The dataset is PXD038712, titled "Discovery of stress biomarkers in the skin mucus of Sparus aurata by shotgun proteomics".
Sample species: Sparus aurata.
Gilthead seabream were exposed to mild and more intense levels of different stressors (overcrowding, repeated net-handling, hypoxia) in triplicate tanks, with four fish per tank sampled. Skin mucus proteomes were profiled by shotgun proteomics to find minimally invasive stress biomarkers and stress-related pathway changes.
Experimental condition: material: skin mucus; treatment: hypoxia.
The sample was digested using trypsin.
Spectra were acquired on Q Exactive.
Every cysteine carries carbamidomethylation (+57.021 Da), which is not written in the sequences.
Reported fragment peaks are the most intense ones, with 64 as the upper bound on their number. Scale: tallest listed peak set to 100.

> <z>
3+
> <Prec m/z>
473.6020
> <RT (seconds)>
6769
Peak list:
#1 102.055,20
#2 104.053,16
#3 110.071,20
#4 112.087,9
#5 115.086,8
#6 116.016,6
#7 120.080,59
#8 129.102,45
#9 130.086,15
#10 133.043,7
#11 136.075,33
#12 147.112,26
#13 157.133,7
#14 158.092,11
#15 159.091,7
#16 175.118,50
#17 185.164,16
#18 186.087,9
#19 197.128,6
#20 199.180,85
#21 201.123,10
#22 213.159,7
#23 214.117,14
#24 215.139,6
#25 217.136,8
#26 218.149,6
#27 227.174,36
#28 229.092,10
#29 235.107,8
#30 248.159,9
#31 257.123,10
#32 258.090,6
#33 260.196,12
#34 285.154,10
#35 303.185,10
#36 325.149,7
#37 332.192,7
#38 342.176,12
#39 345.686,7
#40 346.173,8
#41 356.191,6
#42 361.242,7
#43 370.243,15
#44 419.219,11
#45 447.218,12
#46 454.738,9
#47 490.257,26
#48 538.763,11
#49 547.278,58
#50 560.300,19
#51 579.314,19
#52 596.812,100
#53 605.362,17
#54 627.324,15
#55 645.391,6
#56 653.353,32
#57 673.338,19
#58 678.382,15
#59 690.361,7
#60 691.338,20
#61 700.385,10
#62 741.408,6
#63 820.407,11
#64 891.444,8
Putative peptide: LLVNAAFPFRDR
How sure: almost certain
Could also be: none
Mods: none | Molecular formula: C66H103N19O16 | Calculated monoisotopic mass: 1417.7830 Da | Error: +0.8 ppm | Protein's organism: Sparus aurata | Observed mass: 1417.784 Da | Order not shown by the fragments: P8-D11
Annotated peaks: immonium R-NH3 112.087, immonium F 120.080, y1-NH3 158.092, y1 175.118, int. LV-CO 185.164, int. NA 186.087, a2 199.180, int. LV 213.159, int. VN 214.117, b2 227.174, int. NAA 257.123, y5++ 345.686, int. VNAA 356.191, y6++ 419.219, y7++ 454.738, y8++ 490.257, y9-NH3++ 538.763, y9++ 547.278, y10++ 596.812, y11++ 653.353, y5-NH3 673.338, y5 690.361, y6-NH3 820.407, y7-NH3 891.444
Likely co-fragmented peptide: INGGIYLMIDNAK [z=3] - y1 147.112, y2 218.149, b3 285.154, y3 332.192, b4 342.176, y4 447.218, y5 560.300, y6 691.338